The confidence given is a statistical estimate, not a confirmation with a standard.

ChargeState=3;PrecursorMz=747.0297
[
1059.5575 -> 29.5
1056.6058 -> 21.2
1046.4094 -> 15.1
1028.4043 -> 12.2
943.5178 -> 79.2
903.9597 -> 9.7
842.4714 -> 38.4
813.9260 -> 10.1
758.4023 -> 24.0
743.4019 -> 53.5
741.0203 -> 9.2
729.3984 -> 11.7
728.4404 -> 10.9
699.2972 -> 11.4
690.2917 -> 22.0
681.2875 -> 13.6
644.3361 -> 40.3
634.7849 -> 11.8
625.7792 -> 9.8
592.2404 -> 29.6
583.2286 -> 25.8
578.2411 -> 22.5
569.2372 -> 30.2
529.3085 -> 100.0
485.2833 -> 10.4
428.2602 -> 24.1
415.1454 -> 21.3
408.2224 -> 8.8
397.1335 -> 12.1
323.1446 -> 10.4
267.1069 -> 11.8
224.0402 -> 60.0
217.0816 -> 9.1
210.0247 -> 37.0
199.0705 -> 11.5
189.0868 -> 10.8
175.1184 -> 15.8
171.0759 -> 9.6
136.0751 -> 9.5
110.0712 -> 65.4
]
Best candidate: ESDTYQHGQHLTVVDTPVGR, 99%
Mods: none
Calculated mass: 2238.0665 Da
Matched intensity: 67%
Measured neutral mass: 2238.067 Da
Peak labels:
[
1059.5575 -> 29.5 none
1056.6058 -> 21.2 y10
1046.4094 -> 15.1 b9
1028.4043 -> 12.2 b9-18
943.5178 -> 79.2 y9
903.9597 -> 9.7 y16^2+
842.4714 -> 38.4 y8
813.9260 -> 10.1 y15-17^2+
758.4023 -> 24.0 y14^2+
743.4019 -> 53.5 y7
741.0203 -> 9.2 precursor-18^3+
729.3984 -> 11.7 none
728.4404 -> 10.9 none
699.2972 -> 11.4 none
690.2917 -> 22.0 none
681.2875 -> 13.6 none
644.3361 -> 40.3 y6
634.7849 -> 11.8 none
625.7792 -> 9.8 none
592.2404 -> 29.6 b10^2+
583.2286 -> 25.8 b10-18^2+
578.2411 -> 22.5 none
569.2372 -> 30.2 none
529.3085 -> 100.0 y5
485.2833 -> 10.4 none
428.2602 -> 24.1 y4
415.1454 -> 21.3 b4-18
408.2224 -> 8.8 none
397.1335 -> 12.1 none
323.1446 -> 10.4 internal-QHG
267.1069 -> 11.8 none
224.0402 -> 60.0 none
217.0816 -> 9.1 b2
210.0247 -> 37.0 none
199.0705 -> 11.5 b2-18
189.0868 -> 10.8 a2
175.1184 -> 15.8 y1
171.0759 -> 9.6 none
136.0751 -> 9.5 imm Y
110.0712 -> 65.4 imm H
]

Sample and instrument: The sample was digested using trypsin. Data were collected on Q Exactive HF.